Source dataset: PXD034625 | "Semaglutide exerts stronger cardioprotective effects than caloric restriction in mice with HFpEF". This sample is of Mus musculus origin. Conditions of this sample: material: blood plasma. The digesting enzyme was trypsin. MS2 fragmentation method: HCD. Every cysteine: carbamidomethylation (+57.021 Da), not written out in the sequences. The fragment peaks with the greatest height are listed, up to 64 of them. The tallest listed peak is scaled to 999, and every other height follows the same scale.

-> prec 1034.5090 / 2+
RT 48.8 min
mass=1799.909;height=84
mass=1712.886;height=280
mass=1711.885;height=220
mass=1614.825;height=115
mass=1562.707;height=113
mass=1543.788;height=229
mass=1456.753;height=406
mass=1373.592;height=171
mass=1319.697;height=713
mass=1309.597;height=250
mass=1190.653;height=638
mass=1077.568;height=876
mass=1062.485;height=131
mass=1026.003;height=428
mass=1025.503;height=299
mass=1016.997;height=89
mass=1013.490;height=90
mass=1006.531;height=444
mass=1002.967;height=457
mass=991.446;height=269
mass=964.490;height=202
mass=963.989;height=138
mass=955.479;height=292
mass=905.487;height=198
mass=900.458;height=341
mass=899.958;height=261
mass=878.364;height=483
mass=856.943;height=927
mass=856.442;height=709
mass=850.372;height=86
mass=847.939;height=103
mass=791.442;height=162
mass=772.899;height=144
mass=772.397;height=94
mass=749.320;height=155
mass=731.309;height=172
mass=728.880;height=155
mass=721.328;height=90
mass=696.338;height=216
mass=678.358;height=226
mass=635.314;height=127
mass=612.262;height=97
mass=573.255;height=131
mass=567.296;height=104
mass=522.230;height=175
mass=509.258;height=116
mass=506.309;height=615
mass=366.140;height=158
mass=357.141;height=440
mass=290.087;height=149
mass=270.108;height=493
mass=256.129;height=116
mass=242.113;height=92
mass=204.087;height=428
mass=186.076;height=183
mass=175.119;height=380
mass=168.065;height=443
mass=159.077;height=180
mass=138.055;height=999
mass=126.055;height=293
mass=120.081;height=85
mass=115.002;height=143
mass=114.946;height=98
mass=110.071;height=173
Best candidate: (+26.02)-DQSPASHEIATNLGDFALR, 0.40 or (+26.02)-DQSPASHEIATNLGDFAIR, 0.40
Leucine and isoleucine cannot be told apart here.
Fragment matches for the first candidate: H immonium 110.071 | F immonium 120.081 | internal AS 159.077 | y1 175.119 | a2 242.113 | internal SPA 256.129 | b2 270.108 | b3 357.141 | y4 506.309 | internal PASHE 522.230 | b6 612.262 | internal PASHEI 635.314 | y6 678.358 | a7 721.328 | y13(2+) 728.880 | b7-18 731.309 | b7 749.320 | y14(2+) 772.397 | y14(2+) isotope 772.899 | y7 791.442 | a8 850.372 | y16(2+) 856.442 | y16(2+) isotope 856.943 | b8 878.364 | y17(2+) 899.958 | y17(2+) isotope 900.458 | y8 905.487 | y18-17(2+) 955.479 | y18(2+) 963.989 | y18(2+) isotope 964.490 | b9 991.446 | y9 1006.531 | precursor-18(2+) 1025.503 | precursor-17(2+) 1026.003 | b10 1062.485 | y10 1077.568 | y11 1190.653 | y12 1319.697 | y13 1456.753 | y14 1543.788 | b15 1562.707 | y15 1614.825 | y16 1711.885 | y16 isotope 1712.886